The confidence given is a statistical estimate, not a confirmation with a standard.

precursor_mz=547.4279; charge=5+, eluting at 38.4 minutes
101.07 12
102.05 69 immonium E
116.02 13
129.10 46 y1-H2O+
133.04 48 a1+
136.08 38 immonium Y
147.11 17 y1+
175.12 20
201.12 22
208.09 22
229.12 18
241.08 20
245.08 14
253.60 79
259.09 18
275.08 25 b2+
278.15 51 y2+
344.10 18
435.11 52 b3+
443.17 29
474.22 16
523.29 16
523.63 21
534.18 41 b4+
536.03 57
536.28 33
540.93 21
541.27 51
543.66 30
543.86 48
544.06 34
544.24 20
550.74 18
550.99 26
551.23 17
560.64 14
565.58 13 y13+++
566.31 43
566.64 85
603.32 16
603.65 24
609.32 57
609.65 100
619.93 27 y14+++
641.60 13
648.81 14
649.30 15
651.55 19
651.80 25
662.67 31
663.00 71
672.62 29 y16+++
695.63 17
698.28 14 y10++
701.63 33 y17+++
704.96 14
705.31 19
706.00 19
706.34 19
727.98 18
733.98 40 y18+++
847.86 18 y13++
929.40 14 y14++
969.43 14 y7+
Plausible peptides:
- C(cam)NC(cam)VPSGTYGNKHEC(cam)PC(cam)YRDMK | almost certain
Modifications: carbamidomethylation on C1, carbamidomethylation on C3, carbamidomethylation on C15 and carbamidomethylation on C17
Elemental formula: C110H169N35O37S5
Monoisotopic mass: 2732.1022 Da
Explained intensity: 31%
Backbone bonds with an ion: 11 of 21
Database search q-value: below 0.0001
Observed mass: 2732.103 Da
Residues whose order the peaks leave open: C1-N2, G7-T8, G10-K12, H13-C15, P16-D20

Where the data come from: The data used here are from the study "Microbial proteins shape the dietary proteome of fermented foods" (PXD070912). Bead-beating lysis in 5% SDS, S-Trap digestion with trypsin, 1 µg peptides on 75 cm PepMap C18 nanoLC, 140 min gradient, Orbitrap Exploris 480 DDA top-15. Conditions of this sample: material: tempeh; extract: SDS lysate, S-Trap tryptic peptides. The digesting enzyme was trypsin. Setup: Orbitrap Exploris 480, HCD.